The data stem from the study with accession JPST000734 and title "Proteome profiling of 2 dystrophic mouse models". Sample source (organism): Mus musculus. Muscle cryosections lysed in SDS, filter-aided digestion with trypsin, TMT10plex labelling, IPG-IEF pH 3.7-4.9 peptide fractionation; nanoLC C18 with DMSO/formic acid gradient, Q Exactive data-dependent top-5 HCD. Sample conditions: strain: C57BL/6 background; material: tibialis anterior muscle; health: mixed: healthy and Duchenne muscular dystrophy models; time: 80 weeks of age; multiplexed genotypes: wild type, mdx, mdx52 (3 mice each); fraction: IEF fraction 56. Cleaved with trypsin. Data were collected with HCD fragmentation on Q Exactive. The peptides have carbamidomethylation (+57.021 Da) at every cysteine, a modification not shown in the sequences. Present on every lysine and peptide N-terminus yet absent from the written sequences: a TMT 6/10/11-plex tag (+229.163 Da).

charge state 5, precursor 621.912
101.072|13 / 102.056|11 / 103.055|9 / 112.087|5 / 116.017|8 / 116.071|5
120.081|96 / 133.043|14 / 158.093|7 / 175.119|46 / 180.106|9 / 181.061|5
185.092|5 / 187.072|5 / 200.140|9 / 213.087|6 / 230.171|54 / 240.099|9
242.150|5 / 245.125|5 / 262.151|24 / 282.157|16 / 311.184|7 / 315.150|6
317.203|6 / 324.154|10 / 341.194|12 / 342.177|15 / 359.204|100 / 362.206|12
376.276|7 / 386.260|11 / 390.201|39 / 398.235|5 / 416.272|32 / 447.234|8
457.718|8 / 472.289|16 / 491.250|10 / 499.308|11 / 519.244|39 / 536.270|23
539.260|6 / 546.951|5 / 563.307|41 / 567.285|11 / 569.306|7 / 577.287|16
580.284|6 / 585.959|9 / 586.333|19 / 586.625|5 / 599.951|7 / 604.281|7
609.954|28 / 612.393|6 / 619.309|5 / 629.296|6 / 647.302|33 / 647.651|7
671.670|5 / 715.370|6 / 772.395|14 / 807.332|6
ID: CEQCQSVVKPDIVFFGENLPSR and a calcium ion in place of two protons (+37.947 Da), position not fixed by the fragments
Certainty: 90%
Taxon: Mus musculus
Precursor neutral mass: 3104.524 Da
Peak identities:
mz,ion
101.072,immonium Q
102.056,immonium E
112.087,immonium R-NH3
120.081,immonium F
133.043,immonium C(cam)
158.093,y1-NH3
175.119,y1
180.106,y3^2+
185.092,int PS
187.072,int GE
230.171,tag ion
245.125,y2-NH3
262.151,y2
341.194,y3-H2O
342.177,y3-NH3
359.204,y3
362.206,a1
390.201,b1
472.289,y4
491.250,a2
519.244,b2
569.306,y5-NH3
586.333,y5
619.309,a3
629.296,b3-H2O
647.302,b3
715.370,y6
772.395,y7
807.332,b4